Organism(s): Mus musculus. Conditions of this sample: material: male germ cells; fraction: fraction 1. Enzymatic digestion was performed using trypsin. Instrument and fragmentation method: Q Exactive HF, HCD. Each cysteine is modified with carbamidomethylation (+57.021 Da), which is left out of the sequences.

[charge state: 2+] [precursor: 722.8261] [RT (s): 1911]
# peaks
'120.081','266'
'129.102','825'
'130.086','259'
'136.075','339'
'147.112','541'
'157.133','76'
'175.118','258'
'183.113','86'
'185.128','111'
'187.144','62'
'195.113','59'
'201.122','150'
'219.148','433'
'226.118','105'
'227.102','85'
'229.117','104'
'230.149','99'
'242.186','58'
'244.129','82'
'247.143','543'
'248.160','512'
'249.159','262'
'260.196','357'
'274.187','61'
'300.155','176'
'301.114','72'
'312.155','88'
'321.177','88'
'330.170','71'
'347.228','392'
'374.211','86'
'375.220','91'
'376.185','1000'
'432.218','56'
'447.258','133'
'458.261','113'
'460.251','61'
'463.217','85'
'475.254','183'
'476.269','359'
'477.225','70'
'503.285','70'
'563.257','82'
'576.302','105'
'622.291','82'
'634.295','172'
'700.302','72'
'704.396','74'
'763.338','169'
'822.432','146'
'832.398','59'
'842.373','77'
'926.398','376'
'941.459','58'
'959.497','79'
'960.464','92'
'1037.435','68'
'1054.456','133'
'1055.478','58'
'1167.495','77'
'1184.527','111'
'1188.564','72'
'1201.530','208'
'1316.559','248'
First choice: KDFQYEAMQER (99%)
PTMs: none
Theoretical neutral mass: 1443.6453 Da
Share of listed intensity explained: 23%
Backbone bonds with an ion: 9 of 10
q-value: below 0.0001
Protein: Tuftelin-interacting protein 11 (Tfip11, Q9ERA6)
Location: 742-752
Precursor neutral mass: 1443.638 Da
Stretches of unproven order: Q9-E10
Annotated peaks: imm F at 120.081 | imm Y at 136.075 | y1 at 175.118 | b2-H2O at 226.118 | b2-NH3 at 227.102 | b2 at 244.129 | y3 at 432.218 | y4 at 563.257 | y5 at 634.295 | y6 at 763.338 | y7 at 926.398 | y8-NH3 at 1037.435 | y8 at 1054.456 | y9 at 1201.530 | y10 at 1316.559